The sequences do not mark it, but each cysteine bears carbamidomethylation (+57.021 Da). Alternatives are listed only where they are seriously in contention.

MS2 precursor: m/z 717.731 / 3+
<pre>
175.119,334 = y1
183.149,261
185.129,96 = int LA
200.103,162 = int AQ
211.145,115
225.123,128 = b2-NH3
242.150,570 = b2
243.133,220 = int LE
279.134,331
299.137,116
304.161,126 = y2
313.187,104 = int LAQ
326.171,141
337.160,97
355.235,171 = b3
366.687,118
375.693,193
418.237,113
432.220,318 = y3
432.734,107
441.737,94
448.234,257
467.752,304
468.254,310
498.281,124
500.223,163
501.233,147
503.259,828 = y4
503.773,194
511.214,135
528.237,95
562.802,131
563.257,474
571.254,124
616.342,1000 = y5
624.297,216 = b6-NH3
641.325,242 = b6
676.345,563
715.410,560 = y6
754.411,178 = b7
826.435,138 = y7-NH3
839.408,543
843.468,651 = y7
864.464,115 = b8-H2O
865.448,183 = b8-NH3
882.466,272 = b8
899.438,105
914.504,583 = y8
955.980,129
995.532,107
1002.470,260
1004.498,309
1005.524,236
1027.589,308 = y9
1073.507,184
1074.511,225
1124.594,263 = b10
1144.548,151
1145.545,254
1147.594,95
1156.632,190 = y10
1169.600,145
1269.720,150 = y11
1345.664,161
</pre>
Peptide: LQLN(+0.98)GNLQLELAQVLAQER
Assignment confidence: highly likely, 85%
Competing matches: LQLNGN(+0.98)LQLELAQVLAQER [less likely, 10%]
The doubt is over which residue is modified.
Modifications: deamidation on N4; Molecular formula: C93H159N27O31; Theoretical neutral mass: 2150.1695 Da; Intensity explained: 52%; Bonds covered: 15 of 18; Taxon: Homo sapiens; Observed mass: 2150.171 Da; Order not fixed by the main ion series: L1-Q2, N4-N6

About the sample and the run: Taxonomy: Homo sapiens. Experimental condition: material: cultured cells; medium: RPMI 1640 with 10% fetal calf serum. The protease used was trypsin. The fragments were produced by HCD.